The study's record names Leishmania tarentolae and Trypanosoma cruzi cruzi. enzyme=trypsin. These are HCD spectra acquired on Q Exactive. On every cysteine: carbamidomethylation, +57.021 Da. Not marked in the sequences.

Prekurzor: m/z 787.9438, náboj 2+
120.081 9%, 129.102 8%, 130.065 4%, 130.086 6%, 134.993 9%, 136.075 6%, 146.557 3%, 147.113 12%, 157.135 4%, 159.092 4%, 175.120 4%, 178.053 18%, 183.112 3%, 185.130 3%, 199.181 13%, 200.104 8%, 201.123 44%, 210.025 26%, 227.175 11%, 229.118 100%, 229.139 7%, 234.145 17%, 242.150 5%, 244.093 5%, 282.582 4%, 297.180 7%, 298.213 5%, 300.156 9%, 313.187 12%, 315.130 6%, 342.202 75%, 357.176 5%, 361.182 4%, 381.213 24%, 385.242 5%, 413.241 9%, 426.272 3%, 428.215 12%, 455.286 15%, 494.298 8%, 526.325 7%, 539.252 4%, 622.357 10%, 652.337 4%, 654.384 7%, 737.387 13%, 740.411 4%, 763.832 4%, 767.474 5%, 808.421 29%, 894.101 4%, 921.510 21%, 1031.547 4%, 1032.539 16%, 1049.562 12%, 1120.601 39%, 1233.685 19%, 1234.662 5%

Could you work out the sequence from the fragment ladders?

The precursor is at m/z 787.9438, its charge is 2+, and its neutral mass is 1573.873 Da.

y-ion ladder, read starting at the C-terminus, from H2O plus a proton (19.018):
y1 147.113: +128.095 = K
y2 234.145: +87.032 = S
y3 381.213: +147.068 = F
y4 494.298: +113.085 = L/I
y5 622.357: +128.059 = Q
y6 737.387: +115.030 = D
y7 808.421: +71.034 = A
y8 921.510: +113.089 = L/I
y9 1049.562: +128.052 = Q
y10 1120.601: +71.039 = A
y11 1233.685: +113.084 = L/I
MH+ - last y ion: 341.20 = a gap that this step does not resolve

From the N-terminus, the b series, with one proton (1.007) as its origin:
b2 229.118: +228.111 = a gap that could be D + L/I, or E + V, or M + P
b3 342.202: +113.084 = L/I
b4 455.286: +113.084 = L/I
b5 526.325: +71.039 = A
b6 654.384: +128.059 = Q
b7 767.474: +113.090 = L/I

Together the steps give <228.111>LLAQLADQLFSK, with each open stretch written as its mass. Mass does not tell L from I, so L stands for either.

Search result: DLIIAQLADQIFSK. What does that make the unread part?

228.111 Da is DL, whose residues add up to 228.111.
Whole peptide: calculated 1573.872 Da, measured 1573.873.

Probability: 0.99
Interpreted peaks: {"147.113": "y1", "234.145": "y2", "381.213": "y3", "494.298": "y4", "622.357": "y5", "737.387": "y6", "808.421": "y7", "921.510": "y8", "1049.562": "y9", "1120.601": "y10", "1233.685": "y11", "229.118": "b2", "342.202": "b3", "455.286": "b4", "526.325": "b5", "654.384": "b6", "767.474": "b7", "129.102": "y1-H2O", "130.086": "y1-NH3", "1031.547": "y9-H2O", "1032.539": "y9-NH3", "201.123": "a2", "157.135": "int(IA-CO)", "185.130": "int(IA)", "199.181": "int(LI-CO)", "200.104": "int(AQ)", "227.175": "int(LI)", "242.150": "int(QL)", "244.093": "int(DQ)", "298.213": "int(IIA)", "300.156": "int(LAD)", "313.187": "int(IAQ)", "315.130": "int(ADQ)", "357.176": "int(DQI)", "426.272": "int(IIAQ)", "428.215": "int(QLAD)", "120.081": "imm F"}